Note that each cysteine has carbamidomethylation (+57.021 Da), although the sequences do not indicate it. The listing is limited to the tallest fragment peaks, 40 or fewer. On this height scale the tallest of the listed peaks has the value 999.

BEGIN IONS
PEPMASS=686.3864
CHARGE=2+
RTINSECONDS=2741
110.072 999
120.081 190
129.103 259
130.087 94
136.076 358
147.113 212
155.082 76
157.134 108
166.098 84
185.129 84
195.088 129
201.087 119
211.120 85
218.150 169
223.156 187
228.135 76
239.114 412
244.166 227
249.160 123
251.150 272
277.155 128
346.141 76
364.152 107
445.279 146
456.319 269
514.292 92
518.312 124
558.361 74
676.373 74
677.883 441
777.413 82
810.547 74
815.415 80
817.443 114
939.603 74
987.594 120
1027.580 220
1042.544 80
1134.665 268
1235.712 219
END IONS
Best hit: HTFSDILLGGLAK - highly likely
Formula: C63H102N16O18
Monoisotopic mass: 1370.7558 Da
Precursor error: +1.8 ppm
Bonds covered: 5 of 12
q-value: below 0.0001
Explained peaks:
mz,ion
110.07,imm H
120.08,imm F
129.10,y1-18
130.09,y1-17
147.11,y1
211.12,a2
218.15,y2
228.14,int(LGG)
239.11,b2
445.28,y5
558.36,y6

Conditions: Origin (species): Burkholderia sp. H5.7(2011). Digestion enzyme: trypsin. Instrument used: Q Exactive.